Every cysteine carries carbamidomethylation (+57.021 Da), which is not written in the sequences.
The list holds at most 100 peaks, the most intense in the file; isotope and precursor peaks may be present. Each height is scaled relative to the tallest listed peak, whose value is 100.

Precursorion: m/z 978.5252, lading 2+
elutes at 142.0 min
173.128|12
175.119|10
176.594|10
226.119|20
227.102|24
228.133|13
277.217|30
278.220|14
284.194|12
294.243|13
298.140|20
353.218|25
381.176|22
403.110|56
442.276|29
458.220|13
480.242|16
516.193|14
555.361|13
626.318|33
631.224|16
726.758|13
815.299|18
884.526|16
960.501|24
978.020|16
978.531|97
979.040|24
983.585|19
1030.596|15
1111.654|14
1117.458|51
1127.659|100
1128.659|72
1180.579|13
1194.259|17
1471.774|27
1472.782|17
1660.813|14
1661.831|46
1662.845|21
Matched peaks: precursor++ = 978.531, y(4)+ = 442.276, precursor++ 13C = 979.040, y(9)+ = 983.585, y(8)+ = 884.526, y(10)+ = 1111.654, y(5)+ = 555.361, a(2)+ = 173.128, y(1)+ = 175.119
Interpretation: SLEELCLQVTDLLPGLR
Confidence: 0.90
PTMs: only the fixed ones; Formula: C85H146N22O28S; Mass error: -2.0 ppm; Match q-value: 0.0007; Protein: Sterol regulatory element-binding protein cleavage-activating protein (SCAP, Q12770); Precursor neutral mass: 1955.036 Da; Order not fixed by the main ion series: S1-L7, T10-L12, P14-L16

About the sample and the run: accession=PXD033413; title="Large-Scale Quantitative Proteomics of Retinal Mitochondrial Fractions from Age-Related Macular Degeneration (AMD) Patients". Sample from Homo sapiens. Experimental condition: material: retinal pigment epithelium, organelle-enriched fraction; clinical group: early AMD (Minnesota Grading System stage 2). The proteins had been digested by trypsin. Spectrometer: Orbitrap Fusion Lumos.